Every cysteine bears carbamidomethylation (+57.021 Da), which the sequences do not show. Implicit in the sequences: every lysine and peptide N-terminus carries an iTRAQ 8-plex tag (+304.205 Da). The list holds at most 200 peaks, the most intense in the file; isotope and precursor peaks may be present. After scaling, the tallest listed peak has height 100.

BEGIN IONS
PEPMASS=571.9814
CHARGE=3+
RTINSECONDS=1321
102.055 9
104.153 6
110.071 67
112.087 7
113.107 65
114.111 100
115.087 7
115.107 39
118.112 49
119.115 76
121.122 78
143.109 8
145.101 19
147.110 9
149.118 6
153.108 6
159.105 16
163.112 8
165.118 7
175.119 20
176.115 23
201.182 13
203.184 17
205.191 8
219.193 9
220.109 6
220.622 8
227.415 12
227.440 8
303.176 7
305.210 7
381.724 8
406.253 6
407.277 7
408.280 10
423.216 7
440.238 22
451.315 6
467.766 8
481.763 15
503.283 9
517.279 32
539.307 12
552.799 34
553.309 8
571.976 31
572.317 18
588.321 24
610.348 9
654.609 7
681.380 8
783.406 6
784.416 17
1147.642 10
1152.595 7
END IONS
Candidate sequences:
1. TRAEAEAAAVHGAR - 0.99
Chemical formula: C64[13C]7H120N25[15N]O23 | Monoisotopic mass: 1712.9225 Da | Precursor mass error: -0.1 ppm | Matched intensity: 68% | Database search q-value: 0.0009 | Protein: RNA-binding protein 26 (RBM26, A0A452FLD2) | Position in protein: 934-947 | Protein's organism: Capra hircus | Order not shown by the fragments: A3-E4, A5-E6, G12-A13
Matched peaks: 175.119 (y1+) | 303.176 (y3+) | 440.238 (y4+) | 220.622 (y4++) | 539.307 (y5+) | 610.348 (y6+) | 681.380 (y7+) | 1152.595 (y12+) | 406.253 (b1+) | 381.724 (b4++) | 481.763 (b6++) | 517.279 (b7++) | 552.799 (b8++) | 588.321 (b9++) | 423.216 (y4-NH3+) | 102.055 (imm(E)) | 110.071 (imm(H)) | 112.087 (imm(R-NH3)) | 113.107 (reporter ion) | 114.111 (reporter ion) | 115.107 (reporter ion) | 118.112 (reporter ion) | 119.115 (reporter ion) | 121.122 (reporter ion)

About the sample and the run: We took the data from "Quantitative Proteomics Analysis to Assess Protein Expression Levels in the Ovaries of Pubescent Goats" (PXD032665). Sample organism: Capra hircus. Experimental condition: strain: Anhui white goat; material: ovary; itraq mix: prepubertal and pubertal ovaries. Digestion: trypsin. Instrument | Q Exactive HF.